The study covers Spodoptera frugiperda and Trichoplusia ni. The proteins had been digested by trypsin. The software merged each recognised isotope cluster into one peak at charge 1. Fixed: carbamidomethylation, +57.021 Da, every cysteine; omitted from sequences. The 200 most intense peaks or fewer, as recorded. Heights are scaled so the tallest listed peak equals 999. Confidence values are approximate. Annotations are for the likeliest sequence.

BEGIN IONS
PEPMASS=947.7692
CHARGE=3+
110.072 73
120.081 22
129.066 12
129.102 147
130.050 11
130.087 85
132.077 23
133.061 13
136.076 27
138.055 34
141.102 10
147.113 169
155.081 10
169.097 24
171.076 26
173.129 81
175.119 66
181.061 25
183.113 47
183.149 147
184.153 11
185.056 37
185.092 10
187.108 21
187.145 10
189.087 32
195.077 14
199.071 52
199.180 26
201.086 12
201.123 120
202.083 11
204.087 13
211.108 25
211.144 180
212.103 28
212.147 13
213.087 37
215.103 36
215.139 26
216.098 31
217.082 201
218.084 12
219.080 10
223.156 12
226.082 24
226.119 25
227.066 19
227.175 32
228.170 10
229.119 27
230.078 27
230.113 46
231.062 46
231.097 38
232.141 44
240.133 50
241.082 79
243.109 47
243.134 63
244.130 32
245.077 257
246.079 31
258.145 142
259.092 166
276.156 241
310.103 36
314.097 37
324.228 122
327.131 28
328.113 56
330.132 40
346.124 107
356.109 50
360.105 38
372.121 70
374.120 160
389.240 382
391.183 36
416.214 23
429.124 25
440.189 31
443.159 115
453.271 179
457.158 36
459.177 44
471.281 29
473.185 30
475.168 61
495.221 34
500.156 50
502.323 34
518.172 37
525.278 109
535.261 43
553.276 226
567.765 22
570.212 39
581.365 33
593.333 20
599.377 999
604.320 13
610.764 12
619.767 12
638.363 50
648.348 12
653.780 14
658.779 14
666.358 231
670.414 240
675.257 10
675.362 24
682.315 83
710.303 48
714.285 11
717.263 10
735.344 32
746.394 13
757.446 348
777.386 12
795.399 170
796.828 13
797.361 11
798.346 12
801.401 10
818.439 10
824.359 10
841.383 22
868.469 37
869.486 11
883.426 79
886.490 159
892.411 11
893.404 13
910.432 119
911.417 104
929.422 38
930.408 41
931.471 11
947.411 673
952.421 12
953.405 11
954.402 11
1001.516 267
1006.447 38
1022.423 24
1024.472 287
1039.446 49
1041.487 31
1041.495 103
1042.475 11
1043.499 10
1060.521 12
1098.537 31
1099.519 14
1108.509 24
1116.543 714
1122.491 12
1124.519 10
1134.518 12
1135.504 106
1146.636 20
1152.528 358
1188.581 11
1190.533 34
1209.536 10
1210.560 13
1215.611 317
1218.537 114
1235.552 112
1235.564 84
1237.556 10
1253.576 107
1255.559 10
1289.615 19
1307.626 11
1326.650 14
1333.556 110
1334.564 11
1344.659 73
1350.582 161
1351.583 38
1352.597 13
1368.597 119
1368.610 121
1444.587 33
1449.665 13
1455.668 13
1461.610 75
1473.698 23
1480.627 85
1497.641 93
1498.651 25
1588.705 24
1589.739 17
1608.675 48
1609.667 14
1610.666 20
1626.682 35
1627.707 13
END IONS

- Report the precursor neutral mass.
  Subtract 1.00728 from the m/z and multiply the result by 3: 2840.286 Da.

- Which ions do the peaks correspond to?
  110.07 immonium H, 129.10 y1-H2O, 130.09 y1-NH3, 141.10 int AP-CO, 147.11 y1, 169.10 int AP, 173.13 a2, 183.11 b2-H2O, 183.15 int PI-CO, 184.15 int PI-CO 13C, 187.11 int VD-CO, 189.09 int TD-CO, 199.07 int TD-H2O, 199.18 int IL-CO, 201.12 b2, 202.08 int SN, 211.11 int EV-H2O, 211.14 int PI, 212.10 int QT-H2O, 212.15 int PI 13C, 215.10 int VD, 215.14 int IE-CO, 216.10 int NT, 217.08 int TD, 218.08 int TD 13C, 227.07 int EN(+0.98)-H2O, 227.18 int IL, 229.12 int EV, 230.08 int N(+0.98)N, 230.11 int QT, 231.06 int DD, 231.10 int EE-CO, 241.08 int EE-H2O, 243.11 int NQ, 243.13 int IE, 245.08 int EN(+0.98), 246.08 int EN(+0.98) 13C, 258.15 y2-H2O, 259.09 int EE, 276.16 y2, 324.23 int PIL, 328.11 int TDE-H2O, 330.13 int VDD, 346.12 int TDE, 356.11 int DEE-H2O, 360.11 int DDE, 374.12 int DEE, 389.24 y3, 416.21 b4, 440.19 int SNTH, 453.27 int PILE, 473.19 int DEEV, 475.17 int TDEE, 495.22 int HIEN(+0.98), 502.32 y4, 525.28 a5, 535.26 b5-H2O, 553.28 b5, 567.77 b10-H2O 2+, 581.37 y5-H2O, 599.38 y5, 638.36 a6, 648.35 b6-H2O, 666.36 b6, 670.41 y6, 757.45 y7, 777.39 b7-H2O, 795.40 b7, 886.49 y8, 892.41 b8-H2O, 893.40 b8-NH3, 910.43 b8, 1001.52 y9, 1024.47 b9, 1098.54 y10-H2O, 1099.52 y10-NH3, 1116.54 y10, 1134.52 b10-H2O, 1135.50 b10-NH3, 1152.53 b10, 1215.61 y11, 1235.56 b11-H2O, 1253.58 b11, 1255.56 y22-NH3 2+, 1326.65 y12-H2O, 1344.66 y12, 1350.58 b12-H2O, 1351.58 b12-H2O 13C, 1352.60 b12-H2O 13C2, 1368.60 b12, 1473.70 y13, 1480.63 b13-NH3, 1497.64 b13, 1498.65 b13 13C, 1608.68 b14-H2O, 1609.67 b14-H2O 13C, 1610.67 b14-H2O 13C2, 1626.68 b14

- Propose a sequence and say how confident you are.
  LSNTHIEN(+0.98)NQTDEEVDDESAPILEK (0.95)